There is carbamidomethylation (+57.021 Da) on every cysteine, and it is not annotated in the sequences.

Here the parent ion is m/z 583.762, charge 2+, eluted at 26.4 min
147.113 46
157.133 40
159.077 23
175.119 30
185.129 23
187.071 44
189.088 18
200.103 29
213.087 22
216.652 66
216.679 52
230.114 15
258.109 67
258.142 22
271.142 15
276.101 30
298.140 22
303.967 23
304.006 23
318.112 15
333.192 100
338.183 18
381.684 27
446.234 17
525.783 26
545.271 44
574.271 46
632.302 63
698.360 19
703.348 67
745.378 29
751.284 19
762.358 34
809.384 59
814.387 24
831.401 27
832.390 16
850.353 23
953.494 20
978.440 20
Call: STM[Oxidation]QASPDWK, very high
Modifications: oxidation on M3
Molecular formula: C49H75N13O18S
Calculated monoisotopic mass: 1165.5074 Da
Share of listed intensity explained: 32%
Backbone bonds with an ion: 7 of 9
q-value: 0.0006
Protein match: Supervillin (SVIL, O46385)
Protein positions: 1002-1011
Taxon: Bos taurus
Neutral mass: 1165.509 Da
Fragment matches: 147.113 is y(1), 189.088 is b(2), 318.112 is b(3)-H2O, 333.192 is y(2), 545.271 is y(4), 632.302 is y(5), 703.348 is y(6), 814.387 is y(7)-NH3, 831.401 is y(7), 978.440 is y(8)

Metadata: This one is from Bos taurus. The sample: material: testes parenchyma. Proteolysis: trypsin. Setup: Q Exactive, HCD.